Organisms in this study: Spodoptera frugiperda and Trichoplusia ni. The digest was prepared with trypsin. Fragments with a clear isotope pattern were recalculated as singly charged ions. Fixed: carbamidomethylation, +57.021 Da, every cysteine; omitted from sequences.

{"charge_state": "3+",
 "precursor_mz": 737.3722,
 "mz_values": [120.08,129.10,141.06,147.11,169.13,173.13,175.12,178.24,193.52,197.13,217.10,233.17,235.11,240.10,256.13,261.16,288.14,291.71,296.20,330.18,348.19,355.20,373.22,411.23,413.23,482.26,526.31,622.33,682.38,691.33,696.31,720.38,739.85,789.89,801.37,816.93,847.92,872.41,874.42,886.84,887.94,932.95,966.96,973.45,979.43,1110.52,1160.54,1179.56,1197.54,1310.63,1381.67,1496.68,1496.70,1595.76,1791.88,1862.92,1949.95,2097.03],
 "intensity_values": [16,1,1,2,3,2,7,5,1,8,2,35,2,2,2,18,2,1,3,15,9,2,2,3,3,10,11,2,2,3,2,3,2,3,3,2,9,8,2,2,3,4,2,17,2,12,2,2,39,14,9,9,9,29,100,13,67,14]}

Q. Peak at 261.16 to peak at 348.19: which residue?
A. The match is serine (S): gap 87.03, residue mass 87.03.

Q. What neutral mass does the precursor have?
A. Neutral mass: 2209.095 Da; formula: (m/z − 1.00728) × 3.

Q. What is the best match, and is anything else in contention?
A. IFSAPVVDAISHTACDITHR (99%)

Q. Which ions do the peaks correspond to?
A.
175.12 y1
413.23 y3
526.31 y4
801.37 y6
872.41 y7
973.45 y8
1110.52 y9
1197.54 y10
1310.63 y11
1381.67 y12
691.33 y12++
1496.70 y13
1595.76 y14
847.92 y15++
1791.88 y16
1862.92 y17
1949.95 y18
2097.03 y19
261.16 b2
348.19 b3
739.85 y13-H2O++
887.94 y16-NH3++
966.96 y18-NH3++
330.18 b3-H2O
233.17 a2
169.13 int PV-CO
197.13 int PV
256.13 int SAP
296.20 int PVV
355.20 int SAPV
411.23 int PVVD
120.08 imm F